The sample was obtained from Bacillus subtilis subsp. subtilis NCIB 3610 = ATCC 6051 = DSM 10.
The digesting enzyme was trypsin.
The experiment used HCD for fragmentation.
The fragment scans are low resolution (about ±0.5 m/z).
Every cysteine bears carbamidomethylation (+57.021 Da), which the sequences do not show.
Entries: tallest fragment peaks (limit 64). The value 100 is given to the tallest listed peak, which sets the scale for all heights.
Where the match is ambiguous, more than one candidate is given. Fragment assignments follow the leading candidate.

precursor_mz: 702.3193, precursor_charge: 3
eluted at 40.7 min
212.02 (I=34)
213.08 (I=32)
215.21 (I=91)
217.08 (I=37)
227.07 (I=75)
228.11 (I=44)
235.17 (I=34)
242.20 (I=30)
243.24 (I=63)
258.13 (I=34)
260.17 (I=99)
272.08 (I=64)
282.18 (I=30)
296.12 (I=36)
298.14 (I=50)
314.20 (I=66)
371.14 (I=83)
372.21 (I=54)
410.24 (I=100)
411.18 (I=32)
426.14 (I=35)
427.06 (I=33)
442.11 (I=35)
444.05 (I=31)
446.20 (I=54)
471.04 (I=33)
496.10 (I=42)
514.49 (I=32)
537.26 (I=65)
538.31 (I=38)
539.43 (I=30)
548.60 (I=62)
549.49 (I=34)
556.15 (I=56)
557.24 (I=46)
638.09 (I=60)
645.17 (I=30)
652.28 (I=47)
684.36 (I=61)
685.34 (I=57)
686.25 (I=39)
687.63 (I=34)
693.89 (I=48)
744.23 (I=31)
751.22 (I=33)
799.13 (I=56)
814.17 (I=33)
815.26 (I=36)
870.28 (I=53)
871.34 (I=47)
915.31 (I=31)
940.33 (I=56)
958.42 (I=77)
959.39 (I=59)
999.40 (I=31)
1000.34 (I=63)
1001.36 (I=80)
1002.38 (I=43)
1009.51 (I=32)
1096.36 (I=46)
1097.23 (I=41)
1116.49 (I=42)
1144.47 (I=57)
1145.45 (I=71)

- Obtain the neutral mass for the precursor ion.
  2103.936 Da, where the mass equals 3 times (m/z − 1.00728).

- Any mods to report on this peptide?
  No modification to report.

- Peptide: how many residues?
  18 residues in total.

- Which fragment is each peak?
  {"y4": 537.26, "y9++": 548.60, "b6": 638.09, "y6": 799.13, "y7": 870.28, "y5": 652.28, "y9": 1096.36, "y9 13C": 1097.23, "b7": 751.22, "y17++": 1009.51, "y8": 999.40}

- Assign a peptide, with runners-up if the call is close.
  SGHQPMLEEPEAFDQSFR
ID confidence: 0.99

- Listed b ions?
  b6 and b7.